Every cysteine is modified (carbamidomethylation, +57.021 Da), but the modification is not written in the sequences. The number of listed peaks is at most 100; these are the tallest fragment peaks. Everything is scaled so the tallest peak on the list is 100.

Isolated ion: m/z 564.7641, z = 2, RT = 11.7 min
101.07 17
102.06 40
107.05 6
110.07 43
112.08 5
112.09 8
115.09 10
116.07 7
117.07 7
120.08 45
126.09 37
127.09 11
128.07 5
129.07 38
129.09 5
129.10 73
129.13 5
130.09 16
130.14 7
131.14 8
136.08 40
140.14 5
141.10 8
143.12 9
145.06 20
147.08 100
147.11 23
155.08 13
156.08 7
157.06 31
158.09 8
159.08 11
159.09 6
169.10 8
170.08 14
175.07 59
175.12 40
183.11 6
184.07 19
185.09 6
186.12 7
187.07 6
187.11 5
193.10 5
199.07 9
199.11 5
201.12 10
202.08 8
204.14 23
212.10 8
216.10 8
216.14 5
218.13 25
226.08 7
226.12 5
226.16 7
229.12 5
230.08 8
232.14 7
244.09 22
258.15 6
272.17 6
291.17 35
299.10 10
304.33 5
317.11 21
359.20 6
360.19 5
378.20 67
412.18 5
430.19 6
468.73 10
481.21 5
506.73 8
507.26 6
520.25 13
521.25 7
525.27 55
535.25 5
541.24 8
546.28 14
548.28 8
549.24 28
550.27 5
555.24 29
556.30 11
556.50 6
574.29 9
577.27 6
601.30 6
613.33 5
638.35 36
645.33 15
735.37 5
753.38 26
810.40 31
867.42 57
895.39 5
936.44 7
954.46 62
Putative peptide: SSSGGDLFSSGK
Estimated probability: 99%
PTMs: none
Calculated mass: 1127.5095 Da
Share of listed intensity explained: 55%
Bonds covered: 11 of 11
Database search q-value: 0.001
Neutral mass: 1127.514 Da
Fragment annotation:
| m/z | ion |
|---|---|
| 117.07 | int SG-CO |
| 120.08 | imm. F |
| 129.10 | y1-H2O |
| 130.09 | y1-NH3 |
| 145.06 | int SG |
| 147.08 | a2 |
| 147.11 | y1 |
| 157.06 | b2-H2O |
| 175.07 | b2 |
| 184.07 | int SGG-H2O |
| 186.12 | y2-H2O |
| 187.11 | y2-NH3 |
| 201.12 | int DL-CO |
| 202.08 | int SGG |
| 204.14 | y2 |
| 229.12 | int DL |
| 230.08 | int GGD |
| 244.09 | b3-H2O |
| 291.17 | y3 |
| 317.11 | int SGGD |
| 360.19 | y4-H2O |
| 378.20 | y4 |
| 468.73 | y10-H2O++ |
| 507.26 | y5-H2O |
| 521.25 | y11++ |
| 525.27 | y5 |
| 638.35 | y6 |
| 735.37 | y7-H2O |
| 753.38 | y7 |
| 810.40 | y8 |
| 867.42 | y9 |
| 936.44 | y10-H2O |
| 954.46 | y10 |

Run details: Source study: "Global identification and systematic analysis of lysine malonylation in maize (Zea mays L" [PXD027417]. Derived from Zea mays. Urea extraction of leaf protein, TCA precipitation, trypsin digestion, high-pH reversed-phase fractionation, anti-malonyllysine antibody enrichment; EASY-nLC 1000 nanoLC with Q Exactive Plus, data-dependent MS/MS. Experimental condition: strain: Qingnong-11; material: young leaves; time: four-leaf stage; setting: greenhouse, 25 °C; extract: anti-malonyllysine antibody enrichment of tryptic peptides. Cleaved with trypsin. How were the spectra acquired? On Q Exactive Plus, using HCD.